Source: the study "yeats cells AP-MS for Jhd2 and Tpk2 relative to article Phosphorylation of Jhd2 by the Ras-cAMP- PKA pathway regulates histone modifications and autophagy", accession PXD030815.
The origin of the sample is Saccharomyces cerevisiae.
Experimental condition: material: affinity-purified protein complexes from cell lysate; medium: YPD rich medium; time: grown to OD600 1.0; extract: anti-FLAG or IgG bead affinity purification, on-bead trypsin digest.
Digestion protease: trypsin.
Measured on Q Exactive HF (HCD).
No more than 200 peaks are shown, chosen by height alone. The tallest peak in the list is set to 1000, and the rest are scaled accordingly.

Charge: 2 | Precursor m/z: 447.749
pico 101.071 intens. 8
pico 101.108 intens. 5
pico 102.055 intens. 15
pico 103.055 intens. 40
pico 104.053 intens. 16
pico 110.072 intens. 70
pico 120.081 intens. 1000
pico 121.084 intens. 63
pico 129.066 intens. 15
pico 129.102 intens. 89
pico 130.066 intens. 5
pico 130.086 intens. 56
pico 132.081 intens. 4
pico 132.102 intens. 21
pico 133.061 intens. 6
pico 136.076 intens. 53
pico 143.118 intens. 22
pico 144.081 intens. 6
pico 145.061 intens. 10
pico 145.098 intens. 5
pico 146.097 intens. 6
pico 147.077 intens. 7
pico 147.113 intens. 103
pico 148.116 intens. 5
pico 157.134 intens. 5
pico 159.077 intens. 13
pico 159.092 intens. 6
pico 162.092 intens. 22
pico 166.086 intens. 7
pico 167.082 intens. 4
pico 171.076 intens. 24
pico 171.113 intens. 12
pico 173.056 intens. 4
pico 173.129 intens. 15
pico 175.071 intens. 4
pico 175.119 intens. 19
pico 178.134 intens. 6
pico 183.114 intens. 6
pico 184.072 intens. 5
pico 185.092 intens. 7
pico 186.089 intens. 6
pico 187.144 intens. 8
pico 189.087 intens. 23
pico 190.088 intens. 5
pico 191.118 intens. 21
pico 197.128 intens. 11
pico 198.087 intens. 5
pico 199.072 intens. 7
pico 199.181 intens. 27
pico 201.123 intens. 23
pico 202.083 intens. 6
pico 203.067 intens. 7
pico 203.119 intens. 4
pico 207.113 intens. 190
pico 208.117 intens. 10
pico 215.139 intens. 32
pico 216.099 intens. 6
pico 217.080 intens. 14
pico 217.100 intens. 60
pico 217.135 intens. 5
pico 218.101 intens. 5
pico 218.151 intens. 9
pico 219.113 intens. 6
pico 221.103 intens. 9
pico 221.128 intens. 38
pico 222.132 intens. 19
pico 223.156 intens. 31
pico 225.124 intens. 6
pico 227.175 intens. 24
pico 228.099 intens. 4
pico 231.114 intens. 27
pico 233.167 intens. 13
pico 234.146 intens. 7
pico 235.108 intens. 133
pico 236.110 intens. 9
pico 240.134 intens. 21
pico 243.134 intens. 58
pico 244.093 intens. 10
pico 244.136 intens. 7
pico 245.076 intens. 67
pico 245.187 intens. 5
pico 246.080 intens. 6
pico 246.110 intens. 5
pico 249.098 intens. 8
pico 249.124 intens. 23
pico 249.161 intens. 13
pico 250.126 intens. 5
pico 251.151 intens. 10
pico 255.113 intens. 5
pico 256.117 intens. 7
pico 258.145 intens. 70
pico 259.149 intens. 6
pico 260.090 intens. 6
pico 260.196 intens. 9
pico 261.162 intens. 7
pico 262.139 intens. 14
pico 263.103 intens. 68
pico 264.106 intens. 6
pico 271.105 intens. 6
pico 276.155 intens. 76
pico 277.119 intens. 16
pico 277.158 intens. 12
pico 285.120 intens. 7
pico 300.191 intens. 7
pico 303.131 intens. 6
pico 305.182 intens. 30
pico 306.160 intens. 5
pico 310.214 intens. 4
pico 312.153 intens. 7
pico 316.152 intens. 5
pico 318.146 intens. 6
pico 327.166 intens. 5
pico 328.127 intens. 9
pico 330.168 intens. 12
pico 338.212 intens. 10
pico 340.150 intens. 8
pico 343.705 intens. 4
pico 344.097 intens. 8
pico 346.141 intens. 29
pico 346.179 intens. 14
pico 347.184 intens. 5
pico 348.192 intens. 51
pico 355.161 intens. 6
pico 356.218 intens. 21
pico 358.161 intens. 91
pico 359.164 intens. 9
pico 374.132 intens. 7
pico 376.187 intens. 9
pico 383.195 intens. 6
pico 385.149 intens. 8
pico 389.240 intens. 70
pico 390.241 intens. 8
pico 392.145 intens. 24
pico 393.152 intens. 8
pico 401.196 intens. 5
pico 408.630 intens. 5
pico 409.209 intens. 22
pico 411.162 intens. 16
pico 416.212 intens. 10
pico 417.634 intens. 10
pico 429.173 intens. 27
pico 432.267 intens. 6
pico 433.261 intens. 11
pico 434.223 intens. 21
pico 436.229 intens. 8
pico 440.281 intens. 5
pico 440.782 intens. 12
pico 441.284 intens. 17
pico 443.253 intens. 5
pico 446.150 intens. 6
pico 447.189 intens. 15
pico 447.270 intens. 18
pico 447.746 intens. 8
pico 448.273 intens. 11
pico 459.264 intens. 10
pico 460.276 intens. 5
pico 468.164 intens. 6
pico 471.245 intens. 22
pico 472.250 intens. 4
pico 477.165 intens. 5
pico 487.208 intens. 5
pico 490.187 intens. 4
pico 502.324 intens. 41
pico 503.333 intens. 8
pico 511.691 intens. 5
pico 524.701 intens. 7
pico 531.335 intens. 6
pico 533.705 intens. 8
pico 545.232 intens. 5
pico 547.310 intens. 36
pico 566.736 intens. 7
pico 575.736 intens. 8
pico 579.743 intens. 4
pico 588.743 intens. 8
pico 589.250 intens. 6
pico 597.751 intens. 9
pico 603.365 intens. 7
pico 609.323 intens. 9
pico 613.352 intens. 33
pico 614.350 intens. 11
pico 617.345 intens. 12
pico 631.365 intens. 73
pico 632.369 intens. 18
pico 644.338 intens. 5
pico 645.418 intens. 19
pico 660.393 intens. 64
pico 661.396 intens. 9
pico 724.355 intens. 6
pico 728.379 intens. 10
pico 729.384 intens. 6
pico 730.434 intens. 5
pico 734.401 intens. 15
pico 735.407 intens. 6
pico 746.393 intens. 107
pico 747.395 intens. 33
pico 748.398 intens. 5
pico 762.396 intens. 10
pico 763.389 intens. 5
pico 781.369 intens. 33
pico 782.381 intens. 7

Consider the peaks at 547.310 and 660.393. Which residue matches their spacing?
It works out to 113.083, which fits leucine or isoleucine (L/I) (residue mass 113.084).

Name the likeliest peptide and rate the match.
1. SFLLESAK [98%]

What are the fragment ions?
101.108 [immonium K], 102.055 [immonium E], 120.081 [immonium F], 121.084 [immonium F iso1], 129.102 [y1-H2O], 130.086 [y1-NH3], 147.113 [y1], 148.116 [y1 iso1], 159.077 [internal SA], 189.087 [internal ES-CO], 190.088 [internal ES-CO iso1], 199.072 [internal ES-H2O], 199.181 [internal LL-CO], 201.123 [y2-NH3], 207.113 [a2], 208.117 [a2 iso1], 215.139 [internal LE-CO], 217.080 [internal ES], 217.100 [b2-H2O], 218.101 [b2-H2O iso1], 218.151 [y2], 225.124 [internal LE-H2O], 227.175 [internal LL], 233.167 [internal FL-CO], 235.108 [b2], 236.110 [b2 iso1], 243.134 [internal LE], 244.136 [internal LE iso1], 261.162 [internal FL], 305.182 [y3], 312.153 [internal LES-H2O], 330.168 [internal LES], 348.192 [b3], 356.218 [internal LLE], 416.212 [y4-H2O], 434.223 [y4], 443.253 [internal LLES], 547.310 [y5], 660.393 [y6], 661.396 [y6 iso1]

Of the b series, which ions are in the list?
b2 and b3.